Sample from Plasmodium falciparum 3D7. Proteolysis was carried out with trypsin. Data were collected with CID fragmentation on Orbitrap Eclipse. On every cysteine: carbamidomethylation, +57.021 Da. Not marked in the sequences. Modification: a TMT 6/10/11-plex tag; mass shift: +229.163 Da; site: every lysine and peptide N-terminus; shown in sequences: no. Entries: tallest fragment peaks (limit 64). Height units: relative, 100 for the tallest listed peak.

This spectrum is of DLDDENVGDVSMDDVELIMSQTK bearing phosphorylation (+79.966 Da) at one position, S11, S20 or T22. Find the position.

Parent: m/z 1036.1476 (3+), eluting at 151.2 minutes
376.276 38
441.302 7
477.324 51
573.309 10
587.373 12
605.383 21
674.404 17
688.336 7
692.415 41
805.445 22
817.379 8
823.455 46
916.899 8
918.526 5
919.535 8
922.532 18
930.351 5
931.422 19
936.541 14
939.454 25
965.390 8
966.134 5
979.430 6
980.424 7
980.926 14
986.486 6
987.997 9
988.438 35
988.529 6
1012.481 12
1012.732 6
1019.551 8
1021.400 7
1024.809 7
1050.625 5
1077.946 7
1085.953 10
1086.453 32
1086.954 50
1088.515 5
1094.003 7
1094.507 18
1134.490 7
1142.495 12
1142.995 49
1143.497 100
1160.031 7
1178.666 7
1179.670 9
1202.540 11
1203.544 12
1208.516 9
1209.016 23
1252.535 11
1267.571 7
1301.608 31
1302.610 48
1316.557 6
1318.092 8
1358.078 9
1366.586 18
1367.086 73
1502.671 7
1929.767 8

Modified at S11: DLDDENVGDVS(+79.97)MDDVELIMSQTK. Checked against y(4) at 692.415, y(5) at 823.455 and y(6) at 936.541: S11 fits, no fit for S20. With the modification on S11 there is a fit to y(2) at 477.324, y(4) at 692.415 and y(5) at 823.455; with it on T22 there is not.

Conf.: 0.99
Ions assigned: 376.276 is y(1), 477.324 is y(2), 573.309 is b(3), 587.373 is y(3)-H2O, 605.383 is y(3), 674.404 is y(4)-H2O, 688.336 is b(4), 692.415 is y(4), 805.445 is y(5)-H2O, 817.379 is b(5), 823.455 is y(5), 918.526 is y(6)-H2O, 931.422 is b(6), 936.541 is y(6), 1012.481 is b(7)-H2O, 1088.515 is y(17) 2+, 1178.666 is y(8), 1179.670 is y(8) M+1, 1202.540 is b(9), 1203.544 is b(9) M+1, 1267.571 is y(20) 2+, 1301.608 is b(10), 1302.610 is b(10) M+1, 1316.557 is y(21)-NH3 2+